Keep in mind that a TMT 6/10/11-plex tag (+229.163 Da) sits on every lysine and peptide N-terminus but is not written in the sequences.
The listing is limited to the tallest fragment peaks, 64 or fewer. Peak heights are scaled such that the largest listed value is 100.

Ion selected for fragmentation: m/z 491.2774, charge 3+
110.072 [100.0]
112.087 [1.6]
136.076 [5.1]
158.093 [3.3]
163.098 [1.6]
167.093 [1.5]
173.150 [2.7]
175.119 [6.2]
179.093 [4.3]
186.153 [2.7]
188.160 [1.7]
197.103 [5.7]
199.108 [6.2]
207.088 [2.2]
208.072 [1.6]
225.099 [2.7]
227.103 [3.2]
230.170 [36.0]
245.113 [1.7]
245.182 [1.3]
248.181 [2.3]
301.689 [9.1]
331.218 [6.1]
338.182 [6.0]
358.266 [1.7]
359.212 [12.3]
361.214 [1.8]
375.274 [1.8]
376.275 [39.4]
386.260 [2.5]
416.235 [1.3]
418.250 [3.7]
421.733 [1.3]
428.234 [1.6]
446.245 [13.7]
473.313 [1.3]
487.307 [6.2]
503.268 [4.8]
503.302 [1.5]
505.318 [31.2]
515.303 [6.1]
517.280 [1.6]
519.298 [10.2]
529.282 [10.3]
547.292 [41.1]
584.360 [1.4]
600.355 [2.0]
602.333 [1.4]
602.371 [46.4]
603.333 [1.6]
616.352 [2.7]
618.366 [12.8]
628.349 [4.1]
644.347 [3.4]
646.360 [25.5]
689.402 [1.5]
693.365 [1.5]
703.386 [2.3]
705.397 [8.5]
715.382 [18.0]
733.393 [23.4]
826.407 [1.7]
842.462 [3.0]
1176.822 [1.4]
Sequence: ESTVSHPEK
Estimated confidence: firm, 99%
Alternatives: none found
Modified residues: only the fixed ones; Elemental formula: C58[13C]8H108N14[15N]2O21; Calculated mass: 1470.8084 Da; Matched intensity: 85%; From protein: Phenylcoumaran benzylic ether reductase Betv6 (KIW84_024590, A0A9D5BCX8); Measured neutral mass: 1470.810 Da; Residues the ladder does not order: none
Peak annotations:
110.072  immonium H
197.103  SH-CO internal
199.108  PE-CO internal
207.088  SH-H2O internal
225.099  SH internal
227.103  PE internal
230.170  intact tag
301.689  y3 2+
331.218  a1
358.266  y1-H2O
359.212  b1
361.214  y4-H2O 2+
376.275  y1
418.250  a2
428.234  b2-H2O
446.245  b2
487.307  y2-H2O
505.318  y2
519.298  a3
529.282  b3-H2O
547.292  b3
584.360  y3-H2O
602.371  y3
618.366  a4
628.349  b4-H2O
646.360  b4
705.397  a5
715.382  b5-H2O
733.393  b5

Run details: The analysed material came from Lathyrus oleraceus subsp. oleraceus. The sample: material: seed protein isolate. The protein sample was treated with trypsin for digestion. Peptides were fragmented with HCD and the spectra were recorded on Q Exactive.